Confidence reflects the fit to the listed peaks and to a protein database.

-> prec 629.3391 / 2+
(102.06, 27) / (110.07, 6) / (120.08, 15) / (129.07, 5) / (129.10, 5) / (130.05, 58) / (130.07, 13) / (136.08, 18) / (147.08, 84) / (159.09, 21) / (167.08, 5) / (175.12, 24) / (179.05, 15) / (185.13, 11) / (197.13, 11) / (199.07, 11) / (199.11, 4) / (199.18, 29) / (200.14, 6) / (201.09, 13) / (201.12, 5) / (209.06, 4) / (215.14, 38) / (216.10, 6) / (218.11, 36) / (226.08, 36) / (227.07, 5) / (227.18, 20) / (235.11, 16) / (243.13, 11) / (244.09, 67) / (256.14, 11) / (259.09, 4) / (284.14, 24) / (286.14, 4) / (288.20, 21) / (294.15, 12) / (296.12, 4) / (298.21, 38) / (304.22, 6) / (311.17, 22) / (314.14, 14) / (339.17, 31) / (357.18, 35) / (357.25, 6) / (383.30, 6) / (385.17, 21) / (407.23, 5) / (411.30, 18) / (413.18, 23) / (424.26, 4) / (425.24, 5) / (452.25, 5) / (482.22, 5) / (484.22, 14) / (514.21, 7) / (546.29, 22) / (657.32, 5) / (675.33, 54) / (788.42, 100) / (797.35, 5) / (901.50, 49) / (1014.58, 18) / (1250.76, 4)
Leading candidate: ENLLLEEELR
Match probability: 0.99
Theoretical neutral mass: 1256.6612 Da; Intensity explained: 50%; Cleavages seen: 7 of 9; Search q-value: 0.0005; Residues whose order the peaks leave open: E1-N2
Annotated peaks: 102.06 = a1 | 175.12 = y1 | 199.18 = int(LL-28) | 215.14 = int(LE-28) | 216.10 = a2 | 226.08 = b2-18 | 227.07 = b2-17 | 227.18 = int(LL) | 243.13 = int(LE) | 244.09 = b2 | 259.09 = int(EE) | 288.20 = y2 | 339.17 = b3-18 | 357.18 = b3 | 452.25 = b4-18 | 546.29 = y4 | 657.32 = y5-18 | 675.33 = y5 | 788.42 = y6 | 901.50 = y7 | 1014.58 = y8

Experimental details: Derived from Homo sapiens. Sample details: material: brain microvessels; extract: tryptic peptides (FASP). The digesting enzyme was trypsin. MS2 spectra: HCD, acquired on Q Exactive HF.